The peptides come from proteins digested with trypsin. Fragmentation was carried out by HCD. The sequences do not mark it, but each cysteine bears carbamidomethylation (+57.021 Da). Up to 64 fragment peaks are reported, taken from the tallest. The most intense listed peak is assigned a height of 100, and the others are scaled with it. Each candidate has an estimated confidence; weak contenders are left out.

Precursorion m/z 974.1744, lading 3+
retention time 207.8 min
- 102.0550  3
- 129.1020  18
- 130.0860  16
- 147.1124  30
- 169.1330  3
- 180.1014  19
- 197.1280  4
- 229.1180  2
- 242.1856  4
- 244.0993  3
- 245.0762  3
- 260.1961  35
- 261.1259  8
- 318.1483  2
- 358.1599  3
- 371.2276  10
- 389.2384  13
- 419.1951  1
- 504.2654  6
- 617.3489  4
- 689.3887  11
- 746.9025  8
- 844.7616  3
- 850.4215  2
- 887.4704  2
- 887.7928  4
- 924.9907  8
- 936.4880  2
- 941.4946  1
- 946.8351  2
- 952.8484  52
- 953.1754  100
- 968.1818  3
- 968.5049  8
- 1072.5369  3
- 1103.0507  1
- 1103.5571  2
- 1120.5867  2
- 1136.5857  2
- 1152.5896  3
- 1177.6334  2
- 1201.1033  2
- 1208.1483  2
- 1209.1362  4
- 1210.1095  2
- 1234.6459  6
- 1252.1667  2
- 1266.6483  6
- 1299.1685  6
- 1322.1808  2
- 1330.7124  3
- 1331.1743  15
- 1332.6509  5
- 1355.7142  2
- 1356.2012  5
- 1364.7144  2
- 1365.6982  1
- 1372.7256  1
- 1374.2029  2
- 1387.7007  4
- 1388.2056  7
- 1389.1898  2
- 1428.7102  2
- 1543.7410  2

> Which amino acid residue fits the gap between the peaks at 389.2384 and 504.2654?
Gap: 115.0270 | Match: aspartate (D) | Residue mass: 115.0269

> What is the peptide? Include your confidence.
1. IM[Oxidation]GTSPLQIDRAEDRSIFSAVLDELK (prob. 0.99)

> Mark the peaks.
y(2) 260.1961, y(1) 147.1124, y(1)-H2O 129.1020, y(1)-NH3 130.0860, y(3) 389.2384, y(12) 2+ 689.3887, y(3)-H2O 371.2276, b(2) 261.1259, y(13) 2+ 746.9025, p-NH3 3+ 968.5049, y(16) 2+ 924.9907, b(25) 2+ iso1 1388.2056, b(23) 2+ 1266.6483, y(4) 504.2654, b(2)-CH4SO 197.1280, y(5) 617.3489, y(2)-H2O 242.1856, b(25) 2+ 1387.7007, b(22) 2+ 1209.1362, imm(E) 102.0550, b(21) 2+ 1152.5896, LDE internal 358.1599, ED internal 245.0762, b(10) 1072.5369, b(20) 2+ iso1 1103.5571, b(14) 1543.7410, ID internal 229.1180, y(21) 2+ 1208.1483, b(13)-CH4SO 1364.7144, b(3) 318.1483, b(15) 2+ 850.4215, y(24) 3+ 887.4704, b(13) 1428.7102, b(4) 419.1951, b(20) 2+ 1103.0507